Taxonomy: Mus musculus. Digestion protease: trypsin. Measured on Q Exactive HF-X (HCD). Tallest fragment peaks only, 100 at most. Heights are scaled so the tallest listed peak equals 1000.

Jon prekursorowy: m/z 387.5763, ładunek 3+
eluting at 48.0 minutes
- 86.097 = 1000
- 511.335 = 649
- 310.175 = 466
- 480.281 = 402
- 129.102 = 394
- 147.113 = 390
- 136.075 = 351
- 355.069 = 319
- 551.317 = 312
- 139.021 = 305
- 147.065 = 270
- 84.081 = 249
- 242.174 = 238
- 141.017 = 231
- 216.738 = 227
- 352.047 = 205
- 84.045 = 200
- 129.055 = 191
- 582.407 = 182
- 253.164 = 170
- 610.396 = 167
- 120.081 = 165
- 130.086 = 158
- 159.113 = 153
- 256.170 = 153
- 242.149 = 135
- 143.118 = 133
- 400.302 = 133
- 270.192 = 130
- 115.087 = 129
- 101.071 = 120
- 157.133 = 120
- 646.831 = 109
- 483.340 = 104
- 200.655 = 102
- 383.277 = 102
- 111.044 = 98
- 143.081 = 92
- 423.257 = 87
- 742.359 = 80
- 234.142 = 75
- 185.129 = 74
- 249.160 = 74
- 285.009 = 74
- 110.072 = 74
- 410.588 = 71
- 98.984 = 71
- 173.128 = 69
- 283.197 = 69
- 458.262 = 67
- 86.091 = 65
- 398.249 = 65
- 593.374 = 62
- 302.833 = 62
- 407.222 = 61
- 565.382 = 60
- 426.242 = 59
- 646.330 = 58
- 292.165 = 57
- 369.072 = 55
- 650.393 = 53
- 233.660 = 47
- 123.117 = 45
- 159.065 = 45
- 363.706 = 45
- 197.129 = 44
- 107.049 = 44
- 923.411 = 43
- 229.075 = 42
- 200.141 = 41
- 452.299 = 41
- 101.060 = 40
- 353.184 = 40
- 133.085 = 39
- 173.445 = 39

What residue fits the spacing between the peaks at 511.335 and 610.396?
With a residue mass of 99.068, valine (V) matches the gap of 99.061.

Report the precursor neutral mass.
It comes to 1159.707 Da, via (m/z − 1.00728) × 3.

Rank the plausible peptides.
IRIQVAGIYK
Confidence: 99%
Other contenders: none

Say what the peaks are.
147.113	y1
310.175	y2
423.257	y3
480.281	y4
551.317	y5
650.393	y6
270.192	b2
383.277	b3
511.335	b4
256.170	b4++
610.396	b5
129.102	y1-H2O
130.086	y1-NH3
292.165	y2-H2O
253.164	b2-NH3
593.374	b5-NH3
483.340	a4
582.407	a5
242.149	int IQ
398.249	int RIQ
84.045	imm(Q-NH3)
84.081	imm(K-NH3)
86.097	imm(L/I)
101.071	imm(Q)
136.075	imm(Y)

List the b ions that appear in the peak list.
b2, b3, b4 and b5.

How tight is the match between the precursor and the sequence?
Calculated m/z: 387.5765; error: -0.6 ppm.